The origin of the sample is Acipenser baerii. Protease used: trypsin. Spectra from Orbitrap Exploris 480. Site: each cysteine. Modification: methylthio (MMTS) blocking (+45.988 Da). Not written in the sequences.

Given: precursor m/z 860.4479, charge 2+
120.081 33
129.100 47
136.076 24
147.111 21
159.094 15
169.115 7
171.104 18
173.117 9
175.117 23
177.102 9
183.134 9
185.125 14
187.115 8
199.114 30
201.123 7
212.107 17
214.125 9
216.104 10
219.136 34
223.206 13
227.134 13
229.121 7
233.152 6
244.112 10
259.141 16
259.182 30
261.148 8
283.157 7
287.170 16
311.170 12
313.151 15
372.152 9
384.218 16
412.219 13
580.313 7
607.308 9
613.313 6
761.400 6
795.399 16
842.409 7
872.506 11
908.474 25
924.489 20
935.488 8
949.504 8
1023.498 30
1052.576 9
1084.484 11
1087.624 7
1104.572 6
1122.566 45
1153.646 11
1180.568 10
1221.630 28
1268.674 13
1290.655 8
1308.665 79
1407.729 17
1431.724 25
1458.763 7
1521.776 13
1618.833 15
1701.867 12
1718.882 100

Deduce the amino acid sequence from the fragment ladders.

The precursor sits at m/z 860.4479 with charge 2+, so the neutral mass is 1718.881 Da.

Stepping through the y ions from the C-terminus, beginning from water plus a proton (19.018):
y1 147.111: +128.093 = K
y 908.474: +761.363 = an open gap
y 1023.498: +115.024 = D
y 1122.566: +99.068 = V
y 1221.630: +99.064 = V
y 1308.665: +87.035 = S
y 1407.729: +99.064 = V
y 1521.776: +114.047 = N
y 1618.833: +97.057 = P
What is left from the last y ion to MH+: 101.06 = T

b series from the N-terminal end, starting value H+ (1.007):
b 313.151: +312.144 = an open gap
b 412.219: +99.068 = V

Reading, N- to C-terminus: TPNVSVVD[761.363 Da]K (unresolved stretches are given as masses).

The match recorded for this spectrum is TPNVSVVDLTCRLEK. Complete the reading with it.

LTC(mmts)RLE weighs 761.356, for the gap of 761.363.
The whole peptide comes to 1718.870 Da, against 1718.881 measured.

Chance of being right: 99%
Explained peaks:
147.111: y1
908.474: y7
1023.498: y8
1122.566: y9
1221.630: y10
1308.665: y11
1407.729: y12
1521.776: y13
1618.833: y14
313.151: b3
412.219: b4
1290.655: y11-H2O
580.313: b6-H2O
311.170: int(PNV)